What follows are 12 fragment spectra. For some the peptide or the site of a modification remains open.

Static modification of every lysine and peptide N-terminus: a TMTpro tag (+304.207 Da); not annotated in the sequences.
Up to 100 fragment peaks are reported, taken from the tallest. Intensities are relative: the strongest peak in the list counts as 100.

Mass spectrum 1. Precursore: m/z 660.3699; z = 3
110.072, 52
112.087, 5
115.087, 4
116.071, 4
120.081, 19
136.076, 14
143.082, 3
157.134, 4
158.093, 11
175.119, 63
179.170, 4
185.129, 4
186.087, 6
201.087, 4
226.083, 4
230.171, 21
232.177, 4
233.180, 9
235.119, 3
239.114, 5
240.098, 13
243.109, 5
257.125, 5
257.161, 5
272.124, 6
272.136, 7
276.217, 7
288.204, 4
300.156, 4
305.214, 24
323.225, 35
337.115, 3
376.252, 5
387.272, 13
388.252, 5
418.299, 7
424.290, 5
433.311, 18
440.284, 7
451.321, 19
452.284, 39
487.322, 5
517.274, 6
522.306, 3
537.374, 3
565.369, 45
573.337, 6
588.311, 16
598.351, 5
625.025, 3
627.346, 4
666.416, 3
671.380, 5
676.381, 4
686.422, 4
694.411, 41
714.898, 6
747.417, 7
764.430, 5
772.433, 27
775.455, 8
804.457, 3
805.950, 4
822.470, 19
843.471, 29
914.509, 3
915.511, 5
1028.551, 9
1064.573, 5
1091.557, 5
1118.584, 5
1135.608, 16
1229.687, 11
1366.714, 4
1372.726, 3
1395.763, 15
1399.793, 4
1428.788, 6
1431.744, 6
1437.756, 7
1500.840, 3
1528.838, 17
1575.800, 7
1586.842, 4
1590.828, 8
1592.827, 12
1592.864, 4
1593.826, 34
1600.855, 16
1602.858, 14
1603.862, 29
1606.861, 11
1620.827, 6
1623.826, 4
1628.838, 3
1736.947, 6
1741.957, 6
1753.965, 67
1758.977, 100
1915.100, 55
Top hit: unidentified

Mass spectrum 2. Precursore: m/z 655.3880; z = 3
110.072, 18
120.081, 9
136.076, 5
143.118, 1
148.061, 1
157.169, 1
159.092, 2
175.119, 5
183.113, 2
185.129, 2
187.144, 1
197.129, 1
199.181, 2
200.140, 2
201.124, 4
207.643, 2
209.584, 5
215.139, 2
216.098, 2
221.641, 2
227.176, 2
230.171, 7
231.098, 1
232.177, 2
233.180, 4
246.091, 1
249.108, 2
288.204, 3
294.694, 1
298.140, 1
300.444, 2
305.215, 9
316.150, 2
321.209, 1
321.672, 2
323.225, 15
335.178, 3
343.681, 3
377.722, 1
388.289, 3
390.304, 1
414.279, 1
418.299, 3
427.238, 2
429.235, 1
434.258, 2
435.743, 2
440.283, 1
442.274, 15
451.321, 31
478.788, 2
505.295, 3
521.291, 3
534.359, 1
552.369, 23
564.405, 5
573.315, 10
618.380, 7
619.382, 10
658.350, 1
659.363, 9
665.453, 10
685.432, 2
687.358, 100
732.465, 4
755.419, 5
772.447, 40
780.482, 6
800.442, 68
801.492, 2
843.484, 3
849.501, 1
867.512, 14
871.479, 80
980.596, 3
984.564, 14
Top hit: no confident match

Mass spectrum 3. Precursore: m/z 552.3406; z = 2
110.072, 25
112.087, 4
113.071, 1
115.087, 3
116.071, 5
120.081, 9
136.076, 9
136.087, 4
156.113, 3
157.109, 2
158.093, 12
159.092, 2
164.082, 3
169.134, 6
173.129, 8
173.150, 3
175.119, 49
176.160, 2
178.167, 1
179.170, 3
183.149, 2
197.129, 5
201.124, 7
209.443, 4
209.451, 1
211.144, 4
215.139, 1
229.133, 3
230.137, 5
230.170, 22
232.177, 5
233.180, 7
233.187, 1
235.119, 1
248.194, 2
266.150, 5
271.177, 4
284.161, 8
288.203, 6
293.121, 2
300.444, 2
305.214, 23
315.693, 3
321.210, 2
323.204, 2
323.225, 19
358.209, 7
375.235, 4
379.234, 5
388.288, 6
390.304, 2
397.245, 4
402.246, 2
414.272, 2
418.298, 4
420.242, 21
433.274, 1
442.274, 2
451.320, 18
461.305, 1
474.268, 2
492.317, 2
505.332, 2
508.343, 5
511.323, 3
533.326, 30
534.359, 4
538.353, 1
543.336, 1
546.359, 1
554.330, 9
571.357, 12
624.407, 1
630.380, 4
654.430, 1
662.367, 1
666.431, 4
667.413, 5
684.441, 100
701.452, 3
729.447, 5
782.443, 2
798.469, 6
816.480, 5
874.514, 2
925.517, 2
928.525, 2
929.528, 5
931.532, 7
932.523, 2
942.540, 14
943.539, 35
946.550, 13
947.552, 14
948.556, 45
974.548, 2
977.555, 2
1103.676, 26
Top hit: DLPVSLR
Certainty: fair
Ions assigned: 684.441 [y6], 175.119 [y1], 533.326 [b2], 1103.676 [p], 305.214 [intact tag], 420.242 [b1], 571.357 [y5], 158.093 [y1-NH3], 554.330 [y5-NH3], 284.161 [PVS internal], 358.209 [y3-NH3], 798.469 [b5-H2O], 288.203 [y2], 816.480 [b5], 729.447 [b4], 266.150 [PVS-H2O internal], 667.413 [y6-NH3], 112.087 [imm(R-NH3)], 666.431 [y6-H2O], 271.177 [y2-NH3], 397.245 [LPVS internal], 630.380 [b3], 375.235 [y3], 701.452 [a4], 505.332 [a2], 157.109 [y1-H2O], 543.336 [p-H2O^2]

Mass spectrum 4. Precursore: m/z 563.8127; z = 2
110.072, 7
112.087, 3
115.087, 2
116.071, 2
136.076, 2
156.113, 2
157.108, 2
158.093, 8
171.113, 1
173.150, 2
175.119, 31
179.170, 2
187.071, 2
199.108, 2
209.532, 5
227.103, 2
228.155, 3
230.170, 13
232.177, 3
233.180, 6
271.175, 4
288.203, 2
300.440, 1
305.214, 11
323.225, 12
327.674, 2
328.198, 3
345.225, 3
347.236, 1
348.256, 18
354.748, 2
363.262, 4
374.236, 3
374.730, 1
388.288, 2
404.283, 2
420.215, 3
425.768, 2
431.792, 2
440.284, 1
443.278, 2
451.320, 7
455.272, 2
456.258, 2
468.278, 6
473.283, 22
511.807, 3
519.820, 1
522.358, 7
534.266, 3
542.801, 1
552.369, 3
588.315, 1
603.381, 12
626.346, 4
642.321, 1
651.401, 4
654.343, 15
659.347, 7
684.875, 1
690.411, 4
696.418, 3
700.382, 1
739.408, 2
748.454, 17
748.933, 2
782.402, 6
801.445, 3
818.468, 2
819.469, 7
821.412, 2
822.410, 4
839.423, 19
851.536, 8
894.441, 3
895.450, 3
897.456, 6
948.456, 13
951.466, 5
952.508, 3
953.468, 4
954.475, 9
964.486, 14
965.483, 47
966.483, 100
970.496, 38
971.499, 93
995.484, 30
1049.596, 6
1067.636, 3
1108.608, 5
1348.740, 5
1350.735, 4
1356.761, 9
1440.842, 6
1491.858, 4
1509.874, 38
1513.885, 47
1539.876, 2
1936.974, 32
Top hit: YGEQGLR
Certainty: fair
Ions assigned: 175.119 [y1], 473.283 [y4], 839.423 [b5], 654.343 [b3], 305.214 [intact tag], 158.093 [y1-NH3], 659.347 [y6], 468.278 [b1], 782.402 [b4], 271.175 [y2-NH3], 626.346 [a3], 112.087 [imm(R-NH3)], 345.225 [y3], 952.508 [b6], 328.198 [y3-NH3], 456.258 [y4-NH3], 288.203 [y2], 157.108 [y1-H2O], 455.272 [y4-H2O], 136.076 [imm(Y)], 821.412 [b5-H2O], 440.284 [a1], 642.321 [y6-NH3]

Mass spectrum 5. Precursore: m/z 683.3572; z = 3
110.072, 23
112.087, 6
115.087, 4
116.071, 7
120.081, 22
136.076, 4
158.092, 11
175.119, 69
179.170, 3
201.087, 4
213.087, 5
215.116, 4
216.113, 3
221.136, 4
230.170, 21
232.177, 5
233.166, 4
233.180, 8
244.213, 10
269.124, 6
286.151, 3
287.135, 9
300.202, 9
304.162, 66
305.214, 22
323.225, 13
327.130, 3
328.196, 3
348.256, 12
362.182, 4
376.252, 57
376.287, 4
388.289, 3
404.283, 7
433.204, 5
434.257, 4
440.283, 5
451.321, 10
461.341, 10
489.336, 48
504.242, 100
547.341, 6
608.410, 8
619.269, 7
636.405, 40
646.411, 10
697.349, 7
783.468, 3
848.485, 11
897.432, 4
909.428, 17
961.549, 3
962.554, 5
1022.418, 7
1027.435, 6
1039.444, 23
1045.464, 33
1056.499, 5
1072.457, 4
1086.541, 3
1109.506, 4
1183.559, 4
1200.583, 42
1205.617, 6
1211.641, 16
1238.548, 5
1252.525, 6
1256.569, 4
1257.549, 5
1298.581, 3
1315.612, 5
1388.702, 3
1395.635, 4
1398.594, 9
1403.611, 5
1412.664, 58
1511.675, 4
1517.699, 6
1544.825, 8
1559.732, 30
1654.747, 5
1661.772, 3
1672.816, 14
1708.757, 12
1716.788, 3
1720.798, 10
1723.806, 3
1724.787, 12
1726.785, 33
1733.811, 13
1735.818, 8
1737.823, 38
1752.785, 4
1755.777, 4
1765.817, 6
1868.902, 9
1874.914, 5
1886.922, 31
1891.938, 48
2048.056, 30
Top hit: unknown

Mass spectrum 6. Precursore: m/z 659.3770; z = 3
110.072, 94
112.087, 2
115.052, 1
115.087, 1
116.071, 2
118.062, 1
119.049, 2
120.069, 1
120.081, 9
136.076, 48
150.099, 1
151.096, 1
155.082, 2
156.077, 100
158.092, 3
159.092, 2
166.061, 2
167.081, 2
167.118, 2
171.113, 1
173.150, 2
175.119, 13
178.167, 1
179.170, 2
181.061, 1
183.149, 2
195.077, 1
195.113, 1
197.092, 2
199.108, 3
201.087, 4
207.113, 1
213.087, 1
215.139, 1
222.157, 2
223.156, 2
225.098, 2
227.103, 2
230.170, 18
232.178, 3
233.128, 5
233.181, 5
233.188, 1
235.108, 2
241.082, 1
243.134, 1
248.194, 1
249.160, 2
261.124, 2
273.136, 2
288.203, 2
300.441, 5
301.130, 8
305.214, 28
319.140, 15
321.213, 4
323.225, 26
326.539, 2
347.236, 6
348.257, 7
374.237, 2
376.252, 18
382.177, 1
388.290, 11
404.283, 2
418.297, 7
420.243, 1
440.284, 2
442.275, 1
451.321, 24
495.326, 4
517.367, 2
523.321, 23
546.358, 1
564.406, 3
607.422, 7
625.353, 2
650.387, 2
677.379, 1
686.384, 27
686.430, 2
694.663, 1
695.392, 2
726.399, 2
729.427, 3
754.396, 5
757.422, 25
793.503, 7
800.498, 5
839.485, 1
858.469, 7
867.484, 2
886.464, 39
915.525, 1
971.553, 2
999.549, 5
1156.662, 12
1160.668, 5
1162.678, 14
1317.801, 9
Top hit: no peptide assigned

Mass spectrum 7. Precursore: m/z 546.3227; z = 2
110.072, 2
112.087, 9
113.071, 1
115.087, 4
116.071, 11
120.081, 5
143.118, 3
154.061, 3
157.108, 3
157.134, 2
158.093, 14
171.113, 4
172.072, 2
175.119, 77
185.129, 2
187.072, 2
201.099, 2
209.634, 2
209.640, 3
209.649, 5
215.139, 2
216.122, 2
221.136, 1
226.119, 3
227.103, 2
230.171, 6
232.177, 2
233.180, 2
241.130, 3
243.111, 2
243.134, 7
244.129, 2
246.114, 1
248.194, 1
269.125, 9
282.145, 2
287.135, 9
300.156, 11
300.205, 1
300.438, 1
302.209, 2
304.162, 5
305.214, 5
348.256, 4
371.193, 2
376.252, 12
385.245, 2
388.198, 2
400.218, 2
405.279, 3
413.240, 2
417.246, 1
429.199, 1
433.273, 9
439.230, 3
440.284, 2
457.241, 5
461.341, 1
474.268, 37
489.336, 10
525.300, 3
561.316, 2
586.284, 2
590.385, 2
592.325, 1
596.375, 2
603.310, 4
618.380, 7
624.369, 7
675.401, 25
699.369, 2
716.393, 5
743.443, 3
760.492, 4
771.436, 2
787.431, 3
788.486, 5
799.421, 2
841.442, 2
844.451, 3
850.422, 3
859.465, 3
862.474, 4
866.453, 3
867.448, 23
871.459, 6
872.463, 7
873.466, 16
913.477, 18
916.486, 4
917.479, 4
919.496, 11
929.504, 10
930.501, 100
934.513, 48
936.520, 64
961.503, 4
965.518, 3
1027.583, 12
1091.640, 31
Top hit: ALEGLER
Certainty: good
Mass error: +0.1 ppm | Protein's organism: Homo sapiens
Ions assigned: 175.119 [y1], 474.268 [y4], 1091.640 [p], 675.401 [b4], 158.093 [y1-NH3], 376.252 [b1], 300.156 [LEG internal], 489.336 [b2], 287.135 [y2-NH3], 112.087 [imm(R-NH3)], 618.380 [b3], 716.393 [y6], 788.486 [b5], 457.241 [y4-NH3], 304.162 [y2], 305.214 [intact tag], 760.492 [a5], 603.310 [y5], 348.256 [a1], 157.108 [y1-H2O], 590.385 [a3], 586.284 [y5-NH3], 699.369 [y6-NH3], 400.218 [y3-NH3], 282.145 [LEG-H2O internal], 413.240 [LEGL internal], 417.246 [y3], 429.199 [EGLE internal], 461.341 [a2]

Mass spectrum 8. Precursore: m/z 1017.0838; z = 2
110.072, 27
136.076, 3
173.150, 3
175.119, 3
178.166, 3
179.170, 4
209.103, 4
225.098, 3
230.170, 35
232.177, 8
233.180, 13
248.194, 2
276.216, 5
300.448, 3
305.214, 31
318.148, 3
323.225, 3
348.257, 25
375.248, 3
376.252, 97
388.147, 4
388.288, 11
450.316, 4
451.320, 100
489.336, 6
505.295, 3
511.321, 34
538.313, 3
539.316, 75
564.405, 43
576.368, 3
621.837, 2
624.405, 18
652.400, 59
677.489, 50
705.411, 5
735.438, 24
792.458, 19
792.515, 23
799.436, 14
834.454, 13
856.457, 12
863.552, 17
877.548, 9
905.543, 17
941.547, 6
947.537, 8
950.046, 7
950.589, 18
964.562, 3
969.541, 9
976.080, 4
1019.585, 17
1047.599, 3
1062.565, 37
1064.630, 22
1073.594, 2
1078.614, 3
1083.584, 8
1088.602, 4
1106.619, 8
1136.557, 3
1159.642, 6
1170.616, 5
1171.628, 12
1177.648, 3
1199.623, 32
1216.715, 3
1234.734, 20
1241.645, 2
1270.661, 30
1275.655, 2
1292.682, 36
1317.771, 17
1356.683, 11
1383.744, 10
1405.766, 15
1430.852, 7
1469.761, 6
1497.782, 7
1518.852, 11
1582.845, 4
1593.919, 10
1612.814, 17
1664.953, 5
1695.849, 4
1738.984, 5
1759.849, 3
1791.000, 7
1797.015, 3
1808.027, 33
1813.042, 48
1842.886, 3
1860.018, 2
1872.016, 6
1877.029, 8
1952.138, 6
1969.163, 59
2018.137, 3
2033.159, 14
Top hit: no reliable match

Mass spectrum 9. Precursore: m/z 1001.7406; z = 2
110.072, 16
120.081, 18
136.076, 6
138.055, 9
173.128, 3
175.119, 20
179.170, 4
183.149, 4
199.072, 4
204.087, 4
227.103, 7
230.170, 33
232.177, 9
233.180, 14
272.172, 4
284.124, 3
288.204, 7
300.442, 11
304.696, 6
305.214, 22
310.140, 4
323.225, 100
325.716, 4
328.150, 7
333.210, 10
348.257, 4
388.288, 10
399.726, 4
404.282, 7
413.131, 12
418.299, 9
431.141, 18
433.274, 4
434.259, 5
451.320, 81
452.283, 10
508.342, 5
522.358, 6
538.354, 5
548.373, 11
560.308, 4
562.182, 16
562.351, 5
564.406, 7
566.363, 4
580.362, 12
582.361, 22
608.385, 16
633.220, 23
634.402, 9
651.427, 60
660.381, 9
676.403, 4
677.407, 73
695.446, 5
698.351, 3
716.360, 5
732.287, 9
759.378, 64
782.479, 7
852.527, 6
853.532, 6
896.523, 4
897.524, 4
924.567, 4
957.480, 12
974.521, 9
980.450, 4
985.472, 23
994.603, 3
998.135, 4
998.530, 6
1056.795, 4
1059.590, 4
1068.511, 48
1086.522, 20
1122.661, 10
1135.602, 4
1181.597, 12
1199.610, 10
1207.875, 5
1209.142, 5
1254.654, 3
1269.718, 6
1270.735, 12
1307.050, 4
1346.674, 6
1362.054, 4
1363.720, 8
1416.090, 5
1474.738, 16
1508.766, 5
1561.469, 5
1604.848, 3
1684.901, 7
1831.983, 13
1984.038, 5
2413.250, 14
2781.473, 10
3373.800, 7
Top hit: no reliable match

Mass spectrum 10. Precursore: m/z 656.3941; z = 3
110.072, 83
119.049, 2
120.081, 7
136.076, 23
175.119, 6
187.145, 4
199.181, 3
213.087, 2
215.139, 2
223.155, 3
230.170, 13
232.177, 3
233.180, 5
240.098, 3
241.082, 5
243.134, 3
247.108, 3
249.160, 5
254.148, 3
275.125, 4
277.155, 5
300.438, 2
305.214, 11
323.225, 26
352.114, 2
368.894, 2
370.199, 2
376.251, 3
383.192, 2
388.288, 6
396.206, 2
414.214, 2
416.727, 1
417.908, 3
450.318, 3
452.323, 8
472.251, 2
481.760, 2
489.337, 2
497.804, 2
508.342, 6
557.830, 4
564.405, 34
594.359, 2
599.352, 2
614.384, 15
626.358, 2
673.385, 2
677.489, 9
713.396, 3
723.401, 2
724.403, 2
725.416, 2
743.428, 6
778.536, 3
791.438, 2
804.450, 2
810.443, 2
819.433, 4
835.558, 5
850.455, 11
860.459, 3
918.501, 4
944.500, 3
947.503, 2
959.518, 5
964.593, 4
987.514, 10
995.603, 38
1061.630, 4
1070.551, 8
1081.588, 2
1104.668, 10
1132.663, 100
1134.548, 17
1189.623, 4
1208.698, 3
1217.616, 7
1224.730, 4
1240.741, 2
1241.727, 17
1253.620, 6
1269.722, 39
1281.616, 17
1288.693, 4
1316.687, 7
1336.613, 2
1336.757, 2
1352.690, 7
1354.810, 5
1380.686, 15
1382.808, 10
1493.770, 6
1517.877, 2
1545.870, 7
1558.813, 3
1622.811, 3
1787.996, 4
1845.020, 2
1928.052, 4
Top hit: not identified

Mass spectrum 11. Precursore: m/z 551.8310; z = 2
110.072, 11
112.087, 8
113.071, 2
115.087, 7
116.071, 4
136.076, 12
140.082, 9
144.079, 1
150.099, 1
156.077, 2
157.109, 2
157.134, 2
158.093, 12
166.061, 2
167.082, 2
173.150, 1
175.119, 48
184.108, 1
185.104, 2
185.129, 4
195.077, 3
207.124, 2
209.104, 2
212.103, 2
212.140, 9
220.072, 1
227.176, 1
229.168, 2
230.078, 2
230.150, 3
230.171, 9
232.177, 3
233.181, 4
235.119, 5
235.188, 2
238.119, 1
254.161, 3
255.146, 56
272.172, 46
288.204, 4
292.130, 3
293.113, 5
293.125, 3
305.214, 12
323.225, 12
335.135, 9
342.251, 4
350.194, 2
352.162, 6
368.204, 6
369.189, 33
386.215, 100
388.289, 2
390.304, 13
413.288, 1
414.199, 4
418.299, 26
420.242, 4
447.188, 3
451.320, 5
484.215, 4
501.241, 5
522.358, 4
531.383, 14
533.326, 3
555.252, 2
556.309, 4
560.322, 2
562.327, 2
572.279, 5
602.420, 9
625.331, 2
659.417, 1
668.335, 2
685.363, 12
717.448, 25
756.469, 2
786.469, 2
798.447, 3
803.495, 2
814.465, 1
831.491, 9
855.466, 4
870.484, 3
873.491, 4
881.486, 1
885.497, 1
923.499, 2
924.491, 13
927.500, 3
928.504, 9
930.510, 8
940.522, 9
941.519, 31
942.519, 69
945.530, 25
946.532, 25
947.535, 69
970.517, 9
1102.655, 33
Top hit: ILADNPR
Certainty: good
Mass error: +0.7 ppm | Protein's organism: Homo sapiens
Ions assigned: 386.215 [y3], 255.146 [y2-NH3], 175.119 [y1], 272.172 [y2], 1102.655 [p], 369.189 [y3-NH3], 418.299 [b1], 717.448 [b4], 531.383 [b2], 390.304 [a1], 305.214 [intact tag], 158.093 [y1-NH3], 685.363 [y6], 831.491 [b5], 602.420 [b3], 112.087 [imm(R-NH3)], 368.204 [y3-H2O], 572.279 [y5], 501.241 [y4], 185.129 [LA internal], 414.199 [LADN internal], 484.215 [y4-NH3], 254.161 [y2-H2O], 668.335 [y6-NH3], 555.252 [y5-NH3], 803.495 [a5], 157.109 [y1-H2O], 230.078 [DN internal], 212.103 [NP internal], 157.134 [LA-CO internal], 814.465 [b5-NH3], 184.108 [NP-CO internal]

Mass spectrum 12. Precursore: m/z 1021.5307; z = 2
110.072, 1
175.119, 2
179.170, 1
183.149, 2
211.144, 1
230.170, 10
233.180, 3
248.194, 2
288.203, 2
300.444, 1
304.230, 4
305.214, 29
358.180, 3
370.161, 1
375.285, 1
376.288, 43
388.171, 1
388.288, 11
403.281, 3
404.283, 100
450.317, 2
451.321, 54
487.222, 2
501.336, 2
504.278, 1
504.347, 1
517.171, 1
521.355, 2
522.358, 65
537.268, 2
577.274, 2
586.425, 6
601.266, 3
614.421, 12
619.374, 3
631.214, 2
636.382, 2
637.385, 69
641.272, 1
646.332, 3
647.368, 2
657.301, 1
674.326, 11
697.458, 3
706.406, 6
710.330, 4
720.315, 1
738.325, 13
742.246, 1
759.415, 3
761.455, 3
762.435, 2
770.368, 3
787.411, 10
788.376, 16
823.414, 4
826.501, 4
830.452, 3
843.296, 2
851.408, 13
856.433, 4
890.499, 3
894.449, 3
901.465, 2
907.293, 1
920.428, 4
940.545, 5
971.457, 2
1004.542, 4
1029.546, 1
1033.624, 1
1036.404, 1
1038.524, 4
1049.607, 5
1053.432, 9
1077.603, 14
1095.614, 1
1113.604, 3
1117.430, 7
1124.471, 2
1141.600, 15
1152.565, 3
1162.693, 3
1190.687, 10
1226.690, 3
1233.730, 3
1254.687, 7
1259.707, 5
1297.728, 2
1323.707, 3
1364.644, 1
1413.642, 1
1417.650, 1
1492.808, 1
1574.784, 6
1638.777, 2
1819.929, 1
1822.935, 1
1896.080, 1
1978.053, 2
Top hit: unassigned

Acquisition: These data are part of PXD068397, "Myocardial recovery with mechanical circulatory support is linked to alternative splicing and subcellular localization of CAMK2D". Sample species: Homo sapiens. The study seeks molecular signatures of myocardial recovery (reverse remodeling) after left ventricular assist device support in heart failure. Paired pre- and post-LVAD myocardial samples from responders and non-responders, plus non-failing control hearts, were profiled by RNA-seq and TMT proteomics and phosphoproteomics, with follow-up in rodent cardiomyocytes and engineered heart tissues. Enzymatic digestion was performed using trypsin. Data were collected on Q Exactive HF-X. Charge deconvolution was applied to those fragments whose charge was readable.